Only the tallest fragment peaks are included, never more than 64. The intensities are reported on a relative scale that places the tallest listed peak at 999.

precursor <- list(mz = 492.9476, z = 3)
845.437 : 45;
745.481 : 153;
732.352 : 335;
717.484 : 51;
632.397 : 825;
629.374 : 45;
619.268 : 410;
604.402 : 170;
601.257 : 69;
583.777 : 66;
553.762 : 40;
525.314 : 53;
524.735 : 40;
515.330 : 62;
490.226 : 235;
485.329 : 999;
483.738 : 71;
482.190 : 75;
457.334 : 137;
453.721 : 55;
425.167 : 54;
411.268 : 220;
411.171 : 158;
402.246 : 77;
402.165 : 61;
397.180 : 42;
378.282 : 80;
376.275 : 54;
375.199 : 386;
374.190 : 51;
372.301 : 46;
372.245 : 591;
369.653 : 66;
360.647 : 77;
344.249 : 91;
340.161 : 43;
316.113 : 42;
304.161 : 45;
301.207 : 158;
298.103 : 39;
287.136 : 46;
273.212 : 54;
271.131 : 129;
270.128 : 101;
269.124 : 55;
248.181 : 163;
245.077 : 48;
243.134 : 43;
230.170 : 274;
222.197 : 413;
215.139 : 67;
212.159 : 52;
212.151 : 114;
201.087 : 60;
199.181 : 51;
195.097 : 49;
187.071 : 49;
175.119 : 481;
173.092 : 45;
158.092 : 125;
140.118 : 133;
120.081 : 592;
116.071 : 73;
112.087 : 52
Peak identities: 175.119 is y1 +R; 304.161 is y2 +E; 375.199 is y3 +A; 490.226 is y4 +D; 619.268 is y5 +E; 732.352 is y6 +I; 845.437 is y7 +I; 301.207 is b1 +(tmt)-A; 372.245 is b2 +A; 485.329 is b3 +L; 632.397 is b4 +F; 745.481 is b5 +I; 158.092 is y1-NH3; 287.136 is y2-NH3; 601.257 is y5-H2O; 273.212 is a1; 344.249 is a2; 457.334 is a3; 604.402 is a4; 717.484 is a5; 173.092 is AE-CO internal; 187.071 is DA internal; 201.087 is AE internal; 215.139 is IE-CO internal; 243.134 is IE internal; 245.077 is ED internal; 298.103 is EDA-H2O internal; 316.113 is EDA internal; 112.087 is immonium R-NH3; 120.081 is immonium F; 230.170 is intact tag
Plausible peptides:
1. (tmt)-AALFIIEDAER (near certain)
Chemical formula: C64[13C]4H110N15[15N]O20 | Theoretical neutral mass: 1475.8187 Da | Mass error: +1.5 ppm | Explained intensity: 70% | Cleavages seen: 10 of 10 | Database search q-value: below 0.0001 | Organism: Synechococcus elongatus | Observed mass: 1475.821 Da | Order not fixed by the main ion series: none

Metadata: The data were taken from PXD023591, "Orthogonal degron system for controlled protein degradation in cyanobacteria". Material from Synechococcus elongatus PCC 7942 = FACHB-805 was analysed. Acetone precipitation, TFE-assisted reduction/alkylation, trypsin/LysC digestion, C18 StageTip cleanup, TMT labelling and pooling; nanoLC C18 125-min gradient on Q Exactive HF-X, top-15 HCD DDA. Sample conditions: strain: PCC 7942; method: TMT labelling, nanoLC-MS/MS Q Exactive HF-X, HCD DDA; mixed conditions: uninduced, 2 h induced, 4 h induced degron system (3 replicates each). Protease used: trypsin.